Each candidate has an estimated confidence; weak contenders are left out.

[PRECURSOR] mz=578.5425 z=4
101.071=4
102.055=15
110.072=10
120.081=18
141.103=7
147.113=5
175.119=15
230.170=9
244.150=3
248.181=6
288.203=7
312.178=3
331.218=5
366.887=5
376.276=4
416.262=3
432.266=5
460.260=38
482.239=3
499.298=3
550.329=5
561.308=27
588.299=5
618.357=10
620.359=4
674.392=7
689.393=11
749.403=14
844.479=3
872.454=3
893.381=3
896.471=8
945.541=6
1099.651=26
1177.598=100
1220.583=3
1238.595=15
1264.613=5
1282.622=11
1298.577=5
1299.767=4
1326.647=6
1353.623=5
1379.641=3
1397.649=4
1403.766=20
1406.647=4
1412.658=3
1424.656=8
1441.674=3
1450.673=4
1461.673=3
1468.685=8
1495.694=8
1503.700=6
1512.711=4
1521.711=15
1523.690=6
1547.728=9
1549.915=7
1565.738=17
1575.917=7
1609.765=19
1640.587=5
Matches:
1. [TMT6plex]-TEELPADFQPQVATTQLR and a calcium ion in place of two protons (+37.947 Da), position not fixed by the fragments: 90%
Protein: Putative universal stress protein SAV1710 (SAV1710, Q99TF3) | Location: 144-161
What each peak is: imm(Q) = 101.071; imm(E) = 102.055; imm(F) = 120.081; y1 = 175.119; intact tag = 230.170; y2 = 288.203; b1 = 331.218; y3 = 416.262; a2 = 432.266; b2 = 460.260; y4-H2O = 499.298; a3 = 561.308; y5 = 618.357; y6 = 689.393; b9 = 1298.577; y12-NH3 = 1424.656; y12 = 1441.674; y13-NH3 = 1495.694; y13 = 1512.711; b11 = 1523.690; y14 = 1609.765

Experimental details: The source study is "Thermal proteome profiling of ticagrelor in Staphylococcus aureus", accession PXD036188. Sample source (organism): Staphylococcus aureus. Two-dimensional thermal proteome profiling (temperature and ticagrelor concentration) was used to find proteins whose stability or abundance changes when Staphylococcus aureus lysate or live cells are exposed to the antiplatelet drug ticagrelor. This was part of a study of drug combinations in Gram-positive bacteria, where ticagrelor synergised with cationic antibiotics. Sample details: tmt mix: ticagrelor doses and temperatures (2D thermal proteome profiling). Cleavage enzyme: trypsin. Spectra from Q Exactive.